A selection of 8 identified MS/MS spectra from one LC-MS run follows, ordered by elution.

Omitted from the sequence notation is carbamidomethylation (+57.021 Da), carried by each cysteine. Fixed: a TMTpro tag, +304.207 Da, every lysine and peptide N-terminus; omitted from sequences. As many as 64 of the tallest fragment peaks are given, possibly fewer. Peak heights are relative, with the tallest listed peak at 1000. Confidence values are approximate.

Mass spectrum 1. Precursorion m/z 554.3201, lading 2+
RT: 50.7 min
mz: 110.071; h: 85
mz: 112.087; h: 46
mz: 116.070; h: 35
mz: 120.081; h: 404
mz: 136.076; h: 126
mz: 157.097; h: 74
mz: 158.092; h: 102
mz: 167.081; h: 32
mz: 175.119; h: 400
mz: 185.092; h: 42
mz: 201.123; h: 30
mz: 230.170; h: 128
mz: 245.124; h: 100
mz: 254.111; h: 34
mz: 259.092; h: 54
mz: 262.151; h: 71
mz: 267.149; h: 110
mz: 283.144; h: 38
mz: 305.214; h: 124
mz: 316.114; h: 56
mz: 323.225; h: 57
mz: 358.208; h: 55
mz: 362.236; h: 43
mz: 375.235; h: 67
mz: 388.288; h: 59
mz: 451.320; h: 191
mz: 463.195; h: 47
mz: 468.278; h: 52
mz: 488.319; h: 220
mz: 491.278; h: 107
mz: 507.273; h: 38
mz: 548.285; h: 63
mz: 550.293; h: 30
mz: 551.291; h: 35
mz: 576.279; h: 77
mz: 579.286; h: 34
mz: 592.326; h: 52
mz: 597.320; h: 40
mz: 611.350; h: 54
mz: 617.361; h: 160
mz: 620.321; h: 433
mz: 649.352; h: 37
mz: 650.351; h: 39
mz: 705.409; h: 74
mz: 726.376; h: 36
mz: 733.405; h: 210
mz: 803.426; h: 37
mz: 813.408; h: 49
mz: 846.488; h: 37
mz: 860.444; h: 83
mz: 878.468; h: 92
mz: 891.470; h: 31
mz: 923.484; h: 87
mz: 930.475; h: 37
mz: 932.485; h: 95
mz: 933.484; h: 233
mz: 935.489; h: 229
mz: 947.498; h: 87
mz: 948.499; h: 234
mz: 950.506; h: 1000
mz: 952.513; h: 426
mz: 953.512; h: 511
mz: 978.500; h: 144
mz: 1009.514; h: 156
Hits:
1. GEEILSR, 0.99
Monoisotopic mass: 1106.6256 Da
Backbone bonds with an ion: 6 of 6
Protein match: Intercellular adhesion molecule 1 (Icam1, P13597)
Marked peaks:
imm(R-17)	112.087
y1-17	158.092
y1	175.119
y2-17	245.124
y2	262.151
tag ion	305.214
y3-17	358.208
b1	362.236
y3	375.235
y4	488.319
b2	491.278
a3	592.326
y5	617.361
b3	620.321
a4	705.409
b4	733.405
b5	846.488

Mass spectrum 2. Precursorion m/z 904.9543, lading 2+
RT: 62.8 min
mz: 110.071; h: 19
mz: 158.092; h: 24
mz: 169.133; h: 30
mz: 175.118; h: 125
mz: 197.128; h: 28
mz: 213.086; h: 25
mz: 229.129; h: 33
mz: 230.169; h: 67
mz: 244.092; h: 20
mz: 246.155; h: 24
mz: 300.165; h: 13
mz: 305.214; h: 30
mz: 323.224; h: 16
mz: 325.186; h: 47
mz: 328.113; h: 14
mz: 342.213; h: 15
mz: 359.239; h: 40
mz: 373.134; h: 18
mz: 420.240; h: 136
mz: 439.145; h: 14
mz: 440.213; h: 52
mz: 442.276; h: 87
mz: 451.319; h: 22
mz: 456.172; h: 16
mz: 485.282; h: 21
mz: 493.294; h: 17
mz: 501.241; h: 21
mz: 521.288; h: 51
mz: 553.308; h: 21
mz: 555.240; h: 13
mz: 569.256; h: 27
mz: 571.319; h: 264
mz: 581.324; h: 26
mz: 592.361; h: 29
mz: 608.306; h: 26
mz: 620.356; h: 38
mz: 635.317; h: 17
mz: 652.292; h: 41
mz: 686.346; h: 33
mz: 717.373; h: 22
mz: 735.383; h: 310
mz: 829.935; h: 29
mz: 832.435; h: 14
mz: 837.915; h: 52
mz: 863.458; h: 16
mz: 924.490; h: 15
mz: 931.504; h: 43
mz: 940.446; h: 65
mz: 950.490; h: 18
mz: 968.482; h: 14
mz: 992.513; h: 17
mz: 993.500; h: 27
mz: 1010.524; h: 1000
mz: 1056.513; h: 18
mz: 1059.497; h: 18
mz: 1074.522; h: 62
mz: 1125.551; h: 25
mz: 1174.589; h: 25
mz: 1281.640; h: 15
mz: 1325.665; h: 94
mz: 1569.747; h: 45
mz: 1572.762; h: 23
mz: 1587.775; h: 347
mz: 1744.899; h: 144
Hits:
1. DTVDPVQDEM(ox)LAR, 0.99
Monoisotopic mass: 1807.8947 Da
Backbone bonds with an ion: 10 of 12
Protein match: DNA replication licensing factor MCM2 (Mcm2, P97310)
Marked peaks:
y1-17	158.092
y1	175.118
y2-17	229.129
y2	246.155
tag ion	305.214
PVQ internal	325.186
y3-17	342.213
y3	359.239
QDE internal	373.134
b1	420.240
DPVQ internal	440.213
y4-64	442.276
a2	493.294
b2	521.288
PVQDE internal	569.256
y5-64	571.319
a3	592.361
b3	620.356
y5	635.317
y6-64	686.346
b4-18	717.373
b4	735.383
b5	832.435
b6	931.504
y9-64	1010.524
y9-18	1056.513
y9	1074.522
y10-64	1125.551
b8	1174.589
y12-64	1325.665

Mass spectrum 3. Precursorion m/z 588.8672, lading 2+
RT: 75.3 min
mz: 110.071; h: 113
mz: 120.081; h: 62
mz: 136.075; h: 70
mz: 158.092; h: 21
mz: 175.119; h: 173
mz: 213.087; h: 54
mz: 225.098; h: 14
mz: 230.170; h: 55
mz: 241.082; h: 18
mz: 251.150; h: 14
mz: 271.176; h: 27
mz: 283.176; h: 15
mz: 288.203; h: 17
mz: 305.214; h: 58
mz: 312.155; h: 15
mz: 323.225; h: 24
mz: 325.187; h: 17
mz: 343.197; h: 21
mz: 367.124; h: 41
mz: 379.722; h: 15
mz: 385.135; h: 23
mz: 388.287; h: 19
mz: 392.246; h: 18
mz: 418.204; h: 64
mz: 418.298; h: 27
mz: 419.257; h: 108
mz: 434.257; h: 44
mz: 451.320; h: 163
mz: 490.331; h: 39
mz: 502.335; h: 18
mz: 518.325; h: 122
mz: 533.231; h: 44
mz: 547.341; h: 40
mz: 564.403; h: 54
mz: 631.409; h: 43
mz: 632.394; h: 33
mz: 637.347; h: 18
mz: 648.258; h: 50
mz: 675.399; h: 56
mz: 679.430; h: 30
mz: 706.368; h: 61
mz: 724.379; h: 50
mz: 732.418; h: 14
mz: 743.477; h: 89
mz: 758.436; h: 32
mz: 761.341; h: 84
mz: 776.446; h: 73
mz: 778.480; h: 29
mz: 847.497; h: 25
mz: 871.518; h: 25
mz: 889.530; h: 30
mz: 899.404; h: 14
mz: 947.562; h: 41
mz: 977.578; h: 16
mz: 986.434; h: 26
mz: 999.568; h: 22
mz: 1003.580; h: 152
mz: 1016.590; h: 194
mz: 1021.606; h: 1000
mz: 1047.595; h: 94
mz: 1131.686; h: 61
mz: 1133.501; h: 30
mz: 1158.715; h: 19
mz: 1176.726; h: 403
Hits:
1. ELQTILR, 0.85
2. anything else, 0.15
Monoisotopic mass: 1175.7199 Da
Backbone bonds with an ion: 6 of 6
Marked peaks:
y1-17	158.092
y1	175.119
y2-17	271.176
y2	288.203
tag ion	305.214
b1	434.257
y4	502.335
b2	547.341
b3	675.399
y6	743.477
b4-18	758.436
b4	776.446
b5-18	871.518
b5	889.530
precursor	1176.726
Probably mixed in: NVLFSHLDDNER [z=3] - y3 418.204, b2 518.325, y4 533.231, b3 631.409, y5 648.258, y6 761.341, b4 778.480

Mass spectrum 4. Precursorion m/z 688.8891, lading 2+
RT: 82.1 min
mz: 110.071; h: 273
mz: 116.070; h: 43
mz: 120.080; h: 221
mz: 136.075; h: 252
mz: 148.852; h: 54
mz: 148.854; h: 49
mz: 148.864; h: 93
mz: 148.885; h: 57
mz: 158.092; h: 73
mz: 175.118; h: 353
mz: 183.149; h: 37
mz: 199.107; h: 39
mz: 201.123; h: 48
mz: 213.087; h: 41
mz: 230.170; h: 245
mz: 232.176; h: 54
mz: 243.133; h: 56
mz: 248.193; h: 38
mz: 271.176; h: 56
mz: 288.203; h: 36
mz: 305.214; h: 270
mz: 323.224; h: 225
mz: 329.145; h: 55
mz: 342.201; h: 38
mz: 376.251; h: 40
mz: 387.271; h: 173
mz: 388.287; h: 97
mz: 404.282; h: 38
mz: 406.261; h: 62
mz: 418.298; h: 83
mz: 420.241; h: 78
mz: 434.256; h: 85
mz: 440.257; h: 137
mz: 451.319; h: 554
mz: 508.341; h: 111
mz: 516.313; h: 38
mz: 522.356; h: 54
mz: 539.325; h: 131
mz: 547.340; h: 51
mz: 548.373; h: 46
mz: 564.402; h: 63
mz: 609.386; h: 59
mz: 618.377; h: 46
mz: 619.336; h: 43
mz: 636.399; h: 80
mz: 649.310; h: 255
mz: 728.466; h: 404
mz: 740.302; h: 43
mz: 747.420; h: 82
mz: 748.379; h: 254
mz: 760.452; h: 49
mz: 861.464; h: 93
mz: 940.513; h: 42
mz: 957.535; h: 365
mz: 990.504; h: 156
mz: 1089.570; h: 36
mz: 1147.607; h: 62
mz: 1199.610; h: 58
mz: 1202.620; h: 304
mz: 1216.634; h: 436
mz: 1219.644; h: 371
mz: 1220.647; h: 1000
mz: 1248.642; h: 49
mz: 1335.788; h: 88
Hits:
1. DNDVIEVLR, 0.99
Monoisotopic mass: 1375.7632 Da
Backbone bonds with an ion: 7 of 8
Protein match: Bis(monoacylglycero)phosphate synthase CLN5 (Cln5, Q3UMW8)
Marked peaks:
y1-17	158.092
y1	175.118
y2-17	271.176
y2	288.203
tag ion	305.214
NDV internal	329.145
VIE internal	342.201
y3	387.271
b1	420.241
y4	516.313
b3	649.310
y6	728.466
b4	748.379
b5	861.464
y8-17	940.513
y8	957.535
b6	990.504
b7	1089.570

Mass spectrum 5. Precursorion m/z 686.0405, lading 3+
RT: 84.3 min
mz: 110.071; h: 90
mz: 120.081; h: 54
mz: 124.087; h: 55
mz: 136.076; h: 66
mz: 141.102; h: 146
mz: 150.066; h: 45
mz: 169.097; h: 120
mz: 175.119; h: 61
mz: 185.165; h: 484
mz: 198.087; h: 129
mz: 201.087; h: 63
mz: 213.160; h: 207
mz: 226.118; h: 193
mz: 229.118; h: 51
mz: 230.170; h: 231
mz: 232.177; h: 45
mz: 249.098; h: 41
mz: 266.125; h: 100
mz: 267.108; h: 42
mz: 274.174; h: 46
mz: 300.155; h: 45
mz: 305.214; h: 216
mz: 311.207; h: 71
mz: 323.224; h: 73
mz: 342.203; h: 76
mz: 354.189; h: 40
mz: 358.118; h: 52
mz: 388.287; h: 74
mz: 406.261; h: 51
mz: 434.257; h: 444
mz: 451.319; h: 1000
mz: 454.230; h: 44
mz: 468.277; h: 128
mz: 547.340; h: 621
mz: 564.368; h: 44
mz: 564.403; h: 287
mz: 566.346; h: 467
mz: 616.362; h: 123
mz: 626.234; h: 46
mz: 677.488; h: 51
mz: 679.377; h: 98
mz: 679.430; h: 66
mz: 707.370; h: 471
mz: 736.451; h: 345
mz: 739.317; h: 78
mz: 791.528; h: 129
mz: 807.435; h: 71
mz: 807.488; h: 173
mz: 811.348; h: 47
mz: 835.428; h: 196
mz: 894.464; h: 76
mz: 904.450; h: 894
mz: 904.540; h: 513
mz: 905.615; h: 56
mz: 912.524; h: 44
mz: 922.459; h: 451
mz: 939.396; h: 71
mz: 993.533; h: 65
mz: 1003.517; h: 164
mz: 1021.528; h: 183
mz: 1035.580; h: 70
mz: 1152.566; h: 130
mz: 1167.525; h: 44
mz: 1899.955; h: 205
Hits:
1. ELCQSVMPAGIDK, 0.99
Monoisotopic mass: 2055.0990 Da
Backbone bonds with an ion: 12 of 12
Protein match: MKIAA0225 protein (Nup205, Q6ZQG1)
Marked peaks:
PA-28 internal	141.102
PA internal	169.097
PAG internal	226.118
ID internal	229.118
tag ion	305.214
a1	406.261
b1	434.257
y1	451.319
PAGID internal	454.230
b2	547.340
y2	566.346
a3	679.377
y3	679.430
b3	707.370
y4	736.451
a4	807.435
y5	807.488
b4	835.428
a5	894.464
b5-18	904.450
y6	904.540
b5	922.459
a6	993.533
b6-18	1003.517
b6	1021.528
y7	1035.580
b7	1152.566

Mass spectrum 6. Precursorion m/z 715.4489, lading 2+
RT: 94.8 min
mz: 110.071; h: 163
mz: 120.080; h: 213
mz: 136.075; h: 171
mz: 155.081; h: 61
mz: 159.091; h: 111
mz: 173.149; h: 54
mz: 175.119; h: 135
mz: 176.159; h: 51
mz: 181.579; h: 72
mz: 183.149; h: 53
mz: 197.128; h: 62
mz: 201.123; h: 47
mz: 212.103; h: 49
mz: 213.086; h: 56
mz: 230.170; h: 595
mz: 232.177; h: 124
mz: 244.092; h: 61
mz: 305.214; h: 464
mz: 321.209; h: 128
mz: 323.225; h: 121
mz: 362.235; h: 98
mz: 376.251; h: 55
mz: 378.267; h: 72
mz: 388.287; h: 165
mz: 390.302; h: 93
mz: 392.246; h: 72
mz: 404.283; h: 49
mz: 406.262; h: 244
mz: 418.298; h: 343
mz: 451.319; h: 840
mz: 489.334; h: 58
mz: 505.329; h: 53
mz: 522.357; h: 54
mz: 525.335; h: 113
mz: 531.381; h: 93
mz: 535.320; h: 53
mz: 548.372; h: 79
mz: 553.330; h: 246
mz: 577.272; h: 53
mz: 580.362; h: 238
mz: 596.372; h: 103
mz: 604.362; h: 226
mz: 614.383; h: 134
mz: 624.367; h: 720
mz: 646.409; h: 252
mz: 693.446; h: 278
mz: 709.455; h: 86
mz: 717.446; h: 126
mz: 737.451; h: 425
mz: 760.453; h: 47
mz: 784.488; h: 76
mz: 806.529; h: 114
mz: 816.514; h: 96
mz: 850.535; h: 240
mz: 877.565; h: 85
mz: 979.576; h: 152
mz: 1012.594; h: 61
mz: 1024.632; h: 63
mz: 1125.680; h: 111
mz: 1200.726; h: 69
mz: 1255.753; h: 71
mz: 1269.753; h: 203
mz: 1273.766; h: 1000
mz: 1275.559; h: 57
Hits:
1. TFAILEK, 0.99
Monoisotopic mass: 1428.8837 Da
Backbone bonds with an ion: 6 of 6
Protein match: Beta-1,3-glucosyltransferase (B3glct, Q8BHT6)
Marked peaks:
imm(F)	120.080
tag ion	305.214
a1	378.267
b1	406.262
y1	451.319
a2	525.335
b2-18	535.320
b2	553.330
y2	580.362
a3	596.372
b3	624.367
y3	693.446
a4	709.455
b4	737.451
y4	806.529
b5	850.535
y5	877.565
b6	979.576
y6	1024.632
Probably mixed in: LLDAVYK [z=2] - b2 531.381, y2 614.383, b3 646.409, b4 717.446, y4 784.488, b5 816.514, y6 1012.594

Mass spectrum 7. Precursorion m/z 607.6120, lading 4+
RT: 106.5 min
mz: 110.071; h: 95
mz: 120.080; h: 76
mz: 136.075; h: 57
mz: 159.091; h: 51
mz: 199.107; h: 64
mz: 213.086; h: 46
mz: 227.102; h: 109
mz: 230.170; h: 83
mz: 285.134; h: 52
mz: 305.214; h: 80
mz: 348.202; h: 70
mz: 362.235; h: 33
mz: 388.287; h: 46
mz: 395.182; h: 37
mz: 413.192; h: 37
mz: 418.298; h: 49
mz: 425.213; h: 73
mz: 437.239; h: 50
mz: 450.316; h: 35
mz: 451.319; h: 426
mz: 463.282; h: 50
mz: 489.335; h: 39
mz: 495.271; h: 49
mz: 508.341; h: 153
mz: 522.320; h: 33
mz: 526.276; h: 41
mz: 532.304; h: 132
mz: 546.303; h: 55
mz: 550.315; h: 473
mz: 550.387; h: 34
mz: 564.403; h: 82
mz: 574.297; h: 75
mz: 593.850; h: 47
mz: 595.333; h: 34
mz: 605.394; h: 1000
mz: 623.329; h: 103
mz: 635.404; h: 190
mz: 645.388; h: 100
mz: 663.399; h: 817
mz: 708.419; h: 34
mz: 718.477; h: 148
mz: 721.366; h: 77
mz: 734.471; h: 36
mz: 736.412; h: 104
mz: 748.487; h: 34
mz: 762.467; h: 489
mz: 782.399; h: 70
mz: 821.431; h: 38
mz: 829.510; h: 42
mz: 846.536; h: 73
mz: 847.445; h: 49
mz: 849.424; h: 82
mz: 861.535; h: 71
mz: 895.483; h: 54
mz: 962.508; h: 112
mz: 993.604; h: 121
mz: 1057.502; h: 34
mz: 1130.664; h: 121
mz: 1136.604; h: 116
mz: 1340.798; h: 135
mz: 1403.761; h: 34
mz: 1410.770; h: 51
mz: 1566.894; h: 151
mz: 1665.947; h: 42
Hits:
1. GTSIVVPEPLHFQLPGK, 0.99
Monoisotopic mass: 2426.4183 Da
Backbone bonds with an ion: 14 of 16
Protein match: Ufm1-specific protease 2 (Ufsp2, Q99K23)
Marked peaks:
imm(H)	110.071
imm(F)	120.080
PE-28 internal	199.107
PE internal	227.102
HF internal	285.134
tag ion	305.214
PLH internal	348.202
b1	362.235
HFQ internal	413.192
PEPL internal	437.239
y1	451.319
b2	463.282
PLHF internal	495.271
y2	508.341
a3	522.320
LHFQ internal	526.276
b3-18	532.304
b3	550.315
PEPLH internal	574.297
y3	605.394
PLHFQ internal	623.329
a4	635.404
b4-18	645.388
b4	663.399
y4	718.477
PEPLHF internal	721.366
a5	734.471
PLHFQL internal	736.412
b5	762.467
y5-17	829.510
y5	846.536
b6	861.535
y6	993.604
y7	1130.664
y9	1340.798
y11	1566.894

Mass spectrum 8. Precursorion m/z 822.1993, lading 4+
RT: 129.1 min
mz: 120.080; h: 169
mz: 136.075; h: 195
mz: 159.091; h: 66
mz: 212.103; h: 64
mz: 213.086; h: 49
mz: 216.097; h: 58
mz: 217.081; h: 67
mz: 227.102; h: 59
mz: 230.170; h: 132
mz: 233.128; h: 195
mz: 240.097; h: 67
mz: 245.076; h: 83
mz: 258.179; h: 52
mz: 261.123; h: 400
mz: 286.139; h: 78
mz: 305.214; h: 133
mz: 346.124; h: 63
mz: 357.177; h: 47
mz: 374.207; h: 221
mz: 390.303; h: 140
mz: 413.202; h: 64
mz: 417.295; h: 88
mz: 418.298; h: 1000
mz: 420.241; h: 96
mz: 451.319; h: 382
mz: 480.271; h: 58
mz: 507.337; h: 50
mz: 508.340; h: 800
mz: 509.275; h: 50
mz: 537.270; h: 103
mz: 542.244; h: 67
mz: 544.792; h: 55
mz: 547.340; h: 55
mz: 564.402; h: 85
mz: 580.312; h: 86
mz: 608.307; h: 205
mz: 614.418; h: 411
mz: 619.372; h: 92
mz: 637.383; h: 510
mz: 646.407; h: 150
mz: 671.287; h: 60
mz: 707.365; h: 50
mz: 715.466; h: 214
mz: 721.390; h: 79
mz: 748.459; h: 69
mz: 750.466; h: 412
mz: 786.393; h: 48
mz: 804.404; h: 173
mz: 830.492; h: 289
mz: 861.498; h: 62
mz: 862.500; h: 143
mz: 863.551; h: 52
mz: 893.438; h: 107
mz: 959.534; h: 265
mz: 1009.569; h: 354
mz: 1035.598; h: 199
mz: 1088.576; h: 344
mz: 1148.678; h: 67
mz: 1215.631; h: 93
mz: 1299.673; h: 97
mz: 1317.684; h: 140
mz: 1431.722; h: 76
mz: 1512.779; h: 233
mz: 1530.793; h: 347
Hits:
1. IPVTDEEQTNVPYIYAIGDILEGK, 0.99
Monoisotopic mass: 3284.7677 Da
Backbone bonds with an ion: 16 of 23
Protein match: Thioredoxin reductase 1, cytoplasmic (Txnrd1, Q9JMH6)
Marked peaks:
imm(Y)	136.075
TN internal	216.097
TD internal	217.081
PY-28 internal	233.128
DE internal	245.076
PY internal	261.123
IGD internal	286.139
tag ion	305.214
TDE internal	346.124
AIGD internal	357.177
PYI internal	374.207
a1	390.303
PVTD internal	413.202
b1	418.298
y1	451.319
y2	508.340
PYIY internal	537.270
PVTDE internal	542.244
PYIYA internal	608.307
b3	614.418
y3-18	619.372
y3	637.383
PVTDEE internal	671.287
b4	715.466
PYIYAI internal	721.390
y4	750.466
b5	830.492
y5	863.551
b6	959.534
y7	1035.598
b7	1088.576
y8	1148.678
b9-18	1299.673
b9	1317.684
b10	1431.722
b11-18	1512.779
b11	1530.793

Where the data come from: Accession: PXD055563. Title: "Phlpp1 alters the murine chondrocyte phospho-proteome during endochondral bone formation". Source organism: Mus musculus. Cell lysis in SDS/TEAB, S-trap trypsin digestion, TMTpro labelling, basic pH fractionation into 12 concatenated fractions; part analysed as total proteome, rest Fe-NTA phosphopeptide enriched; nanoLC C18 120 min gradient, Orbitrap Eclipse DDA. Conditions of this sample: material: chondrocytes; extract: total protein (unenriched); fraction: 04. Protein cleavage by trypsin.